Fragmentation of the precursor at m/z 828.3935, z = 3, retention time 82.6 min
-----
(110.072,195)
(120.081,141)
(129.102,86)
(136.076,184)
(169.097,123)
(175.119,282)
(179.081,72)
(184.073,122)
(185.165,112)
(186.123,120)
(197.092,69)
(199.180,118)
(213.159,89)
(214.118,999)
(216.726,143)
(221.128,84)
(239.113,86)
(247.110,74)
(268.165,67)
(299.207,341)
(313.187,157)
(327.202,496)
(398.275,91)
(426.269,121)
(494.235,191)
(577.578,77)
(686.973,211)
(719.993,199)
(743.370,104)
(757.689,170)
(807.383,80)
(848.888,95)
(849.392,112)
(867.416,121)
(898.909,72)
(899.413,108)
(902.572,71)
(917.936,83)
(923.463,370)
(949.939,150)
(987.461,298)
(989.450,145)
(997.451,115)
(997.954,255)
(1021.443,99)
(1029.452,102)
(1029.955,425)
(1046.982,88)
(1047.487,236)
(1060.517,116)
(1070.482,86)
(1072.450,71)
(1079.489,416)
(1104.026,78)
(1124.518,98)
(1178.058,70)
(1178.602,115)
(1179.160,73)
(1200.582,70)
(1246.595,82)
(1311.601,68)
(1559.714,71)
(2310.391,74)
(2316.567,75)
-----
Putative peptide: GGVIVC(+57.02)TTHTFWHPM(+15.99)YLYER
Reliability: 0.90
Monoisotopic mass: 2482.1562 Da | Intensity explained: 50% | Bonds covered: 8 of 19 | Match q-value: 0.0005 | Neutral mass: 2482.159 Da
Assigned peaks: imm. H = 110.07 | imm. F = 120.08 | imm. Y = 136.08 | y1 = 175.12 | a3 = 186.12 | b3 = 214.12 | a4 = 299.21 | b4 = 327.20 | a5 = 398.28 | b5 = 426.27 | y7²⁺ = 494.24 | y5 = 743.37 | y13²⁺ = 898.91 | y13²⁺ M+1 = 899.41 | y7-CH4SO = 923.46 | y7 = 987.46 | y15-CH4SO²⁺ = 997.45 | y15-CH4SO²⁺ M+1 = 997.95 | y15²⁺ = 1029.45 | y8-CH4SO = 1060.52 | y16-NH3²⁺ = 1070.48 | y8 = 1124.52 | y9-CH4SO = 1246.60

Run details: Organism(s): Phaffia rhodozyma. Digestion protease: trypsin. MS2 spectra: HCD, acquired on Q Exactive HF-X.